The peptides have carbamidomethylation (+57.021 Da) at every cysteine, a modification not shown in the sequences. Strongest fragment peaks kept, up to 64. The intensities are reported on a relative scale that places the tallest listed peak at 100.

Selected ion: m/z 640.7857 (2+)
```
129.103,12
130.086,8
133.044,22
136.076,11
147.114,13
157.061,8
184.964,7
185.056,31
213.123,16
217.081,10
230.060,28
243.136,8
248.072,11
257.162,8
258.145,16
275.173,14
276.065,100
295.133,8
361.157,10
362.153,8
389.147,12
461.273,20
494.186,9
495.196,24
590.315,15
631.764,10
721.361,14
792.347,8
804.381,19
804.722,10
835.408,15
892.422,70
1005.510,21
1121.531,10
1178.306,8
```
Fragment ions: 147.114 (y1 +K); 275.173 (y2 +Q); 461.273 (y4 +SV); 590.315 (y5 +E); 721.361 (y6 +M); 835.408 (y7 +N); 892.422 (y8 +G); 1005.510 (y9 +I); 276.065 (b2 +CD); 389.147 (b3 +I); 129.103 (y1-H2O); 130.086 (y1-NH3); 257.162 (y2-H2O); 258.145 (y2-NH3); 133.044 (a1); 248.072 (a2); 361.157 (a3); 217.081 (int ES)
Ranking:
1. CDIGNMESVQK, probability 99%
Elemental formula: C50H85N15O20S2 | Error: +2.5 ppm | Explained intensity: 64% | Backbone bonds with an ion: 8 of 10 | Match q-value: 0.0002 | Protein match: DNA, SC012 (AO090012000287, Q2UD76) | Protein positions: 79-89 | Observed mass: 1279.557 Da

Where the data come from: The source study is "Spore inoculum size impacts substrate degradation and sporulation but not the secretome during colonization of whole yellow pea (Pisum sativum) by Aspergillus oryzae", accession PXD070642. Species listed for the study: Lathyrus oleraceus and Aspergillus oryzae RIB40. Sample conditions: material: aqueous extract of colonized pea; time: 7 days; medium: whole yellow pea (solid-state fermentation). Proteins were subjected to digestion with trypsin. Instrument used: Orbitrap Exploris 480.